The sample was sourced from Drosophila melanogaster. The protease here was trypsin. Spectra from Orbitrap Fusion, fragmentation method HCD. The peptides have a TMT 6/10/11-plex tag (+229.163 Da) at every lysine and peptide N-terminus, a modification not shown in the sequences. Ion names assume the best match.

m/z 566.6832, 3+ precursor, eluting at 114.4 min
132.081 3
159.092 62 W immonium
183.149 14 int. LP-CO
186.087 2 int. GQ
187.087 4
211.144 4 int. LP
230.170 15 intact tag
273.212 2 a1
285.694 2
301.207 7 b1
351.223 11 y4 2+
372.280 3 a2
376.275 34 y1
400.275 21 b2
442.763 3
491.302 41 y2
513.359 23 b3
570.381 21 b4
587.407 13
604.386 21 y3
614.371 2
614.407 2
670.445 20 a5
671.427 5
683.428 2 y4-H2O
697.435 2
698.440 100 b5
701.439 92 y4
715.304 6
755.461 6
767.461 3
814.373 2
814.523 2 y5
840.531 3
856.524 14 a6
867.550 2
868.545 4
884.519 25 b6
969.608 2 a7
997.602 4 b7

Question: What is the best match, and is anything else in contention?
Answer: AVLGQWLPIDK, 0.99

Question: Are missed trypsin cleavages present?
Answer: No missed sites.

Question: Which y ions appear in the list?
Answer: y1, y2, y3, y4 and y5.

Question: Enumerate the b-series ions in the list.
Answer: b1, b2, b3, b4, b5, b6 and b7.

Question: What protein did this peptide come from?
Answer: Ribosome assembly protein 1 (CG10162, Q9VV61), residues 335 to 345 (shared; other genes: 1).